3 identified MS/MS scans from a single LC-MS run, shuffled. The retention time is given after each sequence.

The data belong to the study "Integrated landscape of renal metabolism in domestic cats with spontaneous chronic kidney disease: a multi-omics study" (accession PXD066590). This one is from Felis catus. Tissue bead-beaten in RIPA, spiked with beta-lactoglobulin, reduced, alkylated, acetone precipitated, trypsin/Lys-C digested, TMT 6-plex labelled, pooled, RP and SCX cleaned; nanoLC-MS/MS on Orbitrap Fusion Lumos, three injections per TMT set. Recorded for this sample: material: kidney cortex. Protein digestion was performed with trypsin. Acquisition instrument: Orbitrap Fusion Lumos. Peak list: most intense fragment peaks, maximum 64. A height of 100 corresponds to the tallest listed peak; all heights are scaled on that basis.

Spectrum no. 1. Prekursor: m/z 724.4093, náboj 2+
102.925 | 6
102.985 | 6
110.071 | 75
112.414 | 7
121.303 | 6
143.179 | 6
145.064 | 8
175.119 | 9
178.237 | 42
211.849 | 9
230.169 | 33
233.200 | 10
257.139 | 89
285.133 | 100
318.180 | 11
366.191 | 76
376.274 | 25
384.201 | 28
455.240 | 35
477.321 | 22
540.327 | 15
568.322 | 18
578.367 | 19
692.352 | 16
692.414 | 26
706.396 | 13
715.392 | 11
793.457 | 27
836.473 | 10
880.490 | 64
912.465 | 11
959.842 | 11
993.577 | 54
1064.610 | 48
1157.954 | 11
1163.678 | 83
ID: HFVALSTNTTK(tmt)
Match confidence: 0.99
Marked peaks:
y1+ 376.274
y2+ 477.321
y3+ 578.367
y4+ 692.414
y5+ 793.457
y6+ 880.490
y7+ 993.577
y8+ 1064.610
y9+ 1163.678
b2+ 285.133
b3+ 384.201
b4+ 455.240
b5+ 568.322
b3-H2O+ 366.191
a2+ 257.139
a5+ 540.327
internal FVA 318.180
immonium H 110.071
tag ion 230.169
Eluted at 28.5 min

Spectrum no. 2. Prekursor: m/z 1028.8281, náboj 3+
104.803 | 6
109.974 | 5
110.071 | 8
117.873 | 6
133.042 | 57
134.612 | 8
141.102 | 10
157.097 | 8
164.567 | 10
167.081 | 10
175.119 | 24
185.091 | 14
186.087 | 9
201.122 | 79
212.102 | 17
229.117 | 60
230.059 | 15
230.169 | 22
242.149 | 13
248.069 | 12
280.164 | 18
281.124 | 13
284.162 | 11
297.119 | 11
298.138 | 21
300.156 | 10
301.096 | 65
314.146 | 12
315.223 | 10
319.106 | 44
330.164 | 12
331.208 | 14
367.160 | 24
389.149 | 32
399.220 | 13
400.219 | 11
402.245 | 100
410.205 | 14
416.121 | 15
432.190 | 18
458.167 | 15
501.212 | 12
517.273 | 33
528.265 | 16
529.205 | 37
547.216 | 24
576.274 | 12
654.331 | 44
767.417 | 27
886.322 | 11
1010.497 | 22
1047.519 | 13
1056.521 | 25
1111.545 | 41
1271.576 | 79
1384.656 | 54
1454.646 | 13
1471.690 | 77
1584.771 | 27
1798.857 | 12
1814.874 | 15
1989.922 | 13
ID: DIC(cam)SALQANPSLTELSLC(cam)TNELHDAGVR
Match confidence: 0.99
Marked peaks:
y1+ 175.119
y3+ 331.208
y4+ 402.245
y5+ 517.273
y6+ 654.331
y7+ 767.417
y9+ 1010.497
y10+ 1111.545
y11+ 1271.576
y12+ 1384.656
y13+ 1471.690
y14+ 1584.771
y16+ 1814.874
y19++ 1056.521
b2+ 229.117
b3+ 389.149
b5+ 547.216
y19-H2O++ 1047.519
b4-H2O+ 458.167
b5-H2O+ 529.205
a2+ 201.122
internal GV 157.097
internal PS-H2O 167.081
internal PS 185.091
internal AN 186.087
internal NP 212.102
internal C(cam)S-H2O 230.059
internal LQ 242.149
internal C(cam)S 248.069
internal C(cam)SA-H2O 301.096
internal QAN 314.146
internal C(cam)SA 319.106
internal ELS 330.164
internal PSLT 399.220
internal SALQ 400.219
internal IC(cam)SA 432.190
internal PSLTE 528.265
immonium H 110.071
immonium C(cam) 133.042
Eluted at 142.1 min

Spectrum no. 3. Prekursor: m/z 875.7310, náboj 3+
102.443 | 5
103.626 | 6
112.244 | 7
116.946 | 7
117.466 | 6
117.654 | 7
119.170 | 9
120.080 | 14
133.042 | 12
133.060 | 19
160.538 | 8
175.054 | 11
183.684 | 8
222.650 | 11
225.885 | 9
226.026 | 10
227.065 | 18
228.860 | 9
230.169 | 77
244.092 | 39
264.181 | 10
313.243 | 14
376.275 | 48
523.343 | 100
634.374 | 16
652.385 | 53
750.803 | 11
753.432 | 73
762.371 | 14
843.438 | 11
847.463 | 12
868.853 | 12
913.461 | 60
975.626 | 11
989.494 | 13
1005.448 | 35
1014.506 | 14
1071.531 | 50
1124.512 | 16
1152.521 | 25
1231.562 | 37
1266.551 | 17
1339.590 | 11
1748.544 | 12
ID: DQEC(cam)DK(tmt)FNQC(cam)GTC(cam)TEFK(tmt)
Match confidence: 0.99
Marked peaks:
y1+ 376.275
y2+ 523.343
y3+ 652.385
y4+ 753.432
y5+ 913.461
y6+ 1014.506
y7+ 1071.531
y8+ 1231.562
y12++ 989.494
b2+ 244.092
b6+ 1005.448
b7+ 1152.521
b8+ 1266.551
y3-H2O+ 634.374
b2-NH3+ 227.065
immonium F 120.080
immonium C(cam) 133.042
tag ion 230.169
Eluted at 63.6 min